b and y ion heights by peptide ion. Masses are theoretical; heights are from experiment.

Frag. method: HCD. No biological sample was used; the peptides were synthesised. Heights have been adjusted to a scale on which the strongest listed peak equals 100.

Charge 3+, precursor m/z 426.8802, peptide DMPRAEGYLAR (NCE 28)
175.119	2	y1
246.156	2	y2
247.075	2	b2
359.240	3	y3
468.257	1	y8++
516.783	100	y9++
579.325	2	y5
779.405	2	y7

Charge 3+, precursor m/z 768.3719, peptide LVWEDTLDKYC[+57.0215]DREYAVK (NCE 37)
147.113	92	y1
213.160	71	b2
246.181	55	y2
317.218	29	y3
383.216	4	y6++
399.239	8	b3
480.282	24	y4
528.282	5	b4
602.277	14	y9++
609.324	5	y5
666.324	56	y10++
723.838	19	y11++
765.425	55	y6
780.380	12	y12++
830.904	39	y13++
880.452	20	y7
888.417	49	y14++
952.938	44	y15++
1040.483	57	y8
1045.978	36	y16++
1095.512	7	y17++
1203.546	100	y9
1331.641	49	y10
1446.668	40	y11
1559.752	9	y12

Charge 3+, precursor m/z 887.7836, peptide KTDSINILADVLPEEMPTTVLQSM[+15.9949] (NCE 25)
166.053	36	y1
253.085	100	y2
381.144	28	y3
386.714	5	b7++
443.256	10	b8++
478.774	8	b9++
494.228	54	y4
536.288	44	b10++
545.293	5	b5
585.822	51	b11++
593.296	10	y5
642.364	21	b12++
659.336	5	b6
690.890	3	b13++
694.344	5	y6
755.412	5	b14++
772.420	26	b7
819.933	21	b15++
892.444	77	y8
956.541	10	b9
1023.485	15	y9
1071.568	38	b10
1084.561	5	b20++
1141.103	3	b21++
1152.527	3	y10
1170.636	46	b11
1205.133	5	b22++
1248.649	5	b23++
1283.721	64	b12
1378.623	31	y12

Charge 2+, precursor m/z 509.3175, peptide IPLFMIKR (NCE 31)
175.119	7	y1
211.144	17	b2
303.214	2	y2
324.228	2	b3
347.707	4	y5++
404.249	6	y6++
416.298	4	y3
452.775	100	y7++
547.338	11	y4
602.337	1	b5
694.407	34	y5
807.491	24	y6
904.544	15	y7

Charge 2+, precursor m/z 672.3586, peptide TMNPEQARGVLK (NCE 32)
147.113	25	y1
233.095	51	b2
260.197	18	y2
347.138	16	b3
416.287	4	y4
450.767	2	y8++
499.293	65	y9++
542.764	1	b10++
556.315	59	y10++
572.388	4	y5
599.306	1	b11++
621.835	8	y11++
643.425	10	y6
701.292	2	b6
771.484	16	y7
900.526	10	y8
928.431	2	b8
985.452	2	b9
997.579	100	y9
1084.520	10	b10
1111.622	35	y10
1197.604	8	b11

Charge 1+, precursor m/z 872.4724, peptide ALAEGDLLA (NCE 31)
185.128	80	b2
203.139	18	y2
256.166	68	b3
385.208	32	b4
557.257	100	b6
670.341	48	b7
783.425	6	b8

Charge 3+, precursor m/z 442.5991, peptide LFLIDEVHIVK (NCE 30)
147.113	16	y1
246.181	10	y2
261.160	48	b2
298.200	3	y5++
359.265	8	y3
374.244	3	b3
420.235	9	y7++
476.777	15	y8++
496.324	19	y4
533.319	10	y9++
595.393	14	y5
606.853	1	y10++
724.435	18	y6
839.462	100	y7
952.546	40	y8
1065.630	2	y9

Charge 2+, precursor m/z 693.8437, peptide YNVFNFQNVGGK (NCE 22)
147.113	3	y1
204.134	6	y2
261.156	32	y3
278.114	100	b2
360.224	7	y4
377.182	53	b3
474.267	13	y5
505.756	3	y9++
524.250	10	b4
555.291	13	y10++
602.326	22	y6
612.312	6	y11++
638.293	7	b5
749.394	27	y7
785.362	5	b6
863.437	50	y8
913.420	3	b7
1010.505	86	y9
1027.463	2	b8
1109.574	38	y10
1126.532	8	b9
1183.553	1	b10
1223.617	4	y11

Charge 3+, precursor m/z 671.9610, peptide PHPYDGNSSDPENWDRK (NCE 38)
147.113	5	y1
235.119	100	b2
303.214	23	y2
359.685	1	y5++
391.167	2	b7++
418.241	7	y3
472.733	16	y7++
604.320	8	y4
610.262	2	b5
667.283	5	b6
718.363	26	y5
781.326	6	b7
847.406	13	y6
868.358	1	b8
890.382	5	y15++
944.458	72	y7
1059.485	3	y8
1070.417	4	b10
1146.517	4	y9
1233.549	4	y10
1404.614	4	y12
1519.641	3	y13